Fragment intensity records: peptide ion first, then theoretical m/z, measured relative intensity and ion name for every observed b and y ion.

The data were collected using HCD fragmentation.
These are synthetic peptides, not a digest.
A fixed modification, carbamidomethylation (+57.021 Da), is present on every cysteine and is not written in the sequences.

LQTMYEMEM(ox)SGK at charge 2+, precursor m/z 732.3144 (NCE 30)
147.113:2 "y1";
204.134:6 "y2";
242.150:81 "b2";
291.166:11 "y3";
343.198:37 "b3";
438.202:19 "y4";
567.244:16 "y5";
698.285:36 "y6";
827.327:33 "y7";
990.391:65 "y8";
1121.431:34 "y9";
1222.479:100 "y10"

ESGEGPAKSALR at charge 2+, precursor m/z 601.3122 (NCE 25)
175.119:26 "y1";
217.082:12 "b2";
274.103:8 "b3";
371.732:15 "y7++";
400.243:100 "y8++";
403.146:24 "b4";
446.272:40 "y4";
460.167:8 "b5";
464.764:24 "y9++";
493.275:83 "y10++";
536.791:95 "y11++";
574.367:17 "y5";
645.404:7 "y6";
742.457:56 "y7";
756.352:6 "b8";
799.478:94 "y8";
843.384:7 "b9";
985.543:9 "y10";
1027.505:13 "b11"

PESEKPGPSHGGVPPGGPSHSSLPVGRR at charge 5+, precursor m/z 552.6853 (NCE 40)
130.085:22 "y3+++";
175.119:100 "y1";
227.103:37 "b2";
292.685:19 "y5++";
314.135:27 "b3";
336.861:11 "y9+++";
363.177:7 "b7++";
392.743:10 "y7++";
417.230:11 "y12+++";
436.259:22 "y8++";
468.588:24 "y14+++";
500.939:34 "y15+++";
504.789:17 "y9++";
523.255:9 "b17+++";
548.305:23 "y10++";
580.770:19 "b12++";
584.363:18 "y5";
596.831:12 "y11++";
625.342:12 "y12++";
630.303:32 "b20+++";
630.304:32 "b13++";
653.852:57 "y13++";
702.379:92 "y14++";
730.382:9 "y23+++";
750.905:48 "y15++";
857.461:17 "y18++";
1259.601:7 "b13"

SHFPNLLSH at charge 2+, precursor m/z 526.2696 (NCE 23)
156.077:25 "y1";
225.098:100 "b2";
243.109:21 "y2";
356.193:5 "y3";
372.167:77 "b3";
414.224:3 "y7++";
448.735:1 "b8++";
469.277:2 "y4";
482.754:10 "y8++";
583.320:2 "y5";
680.373:88 "y6";
696.346:5 "b6";
809.430:18 "b7";
827.441:82 "y7";
896.462:14 "b8"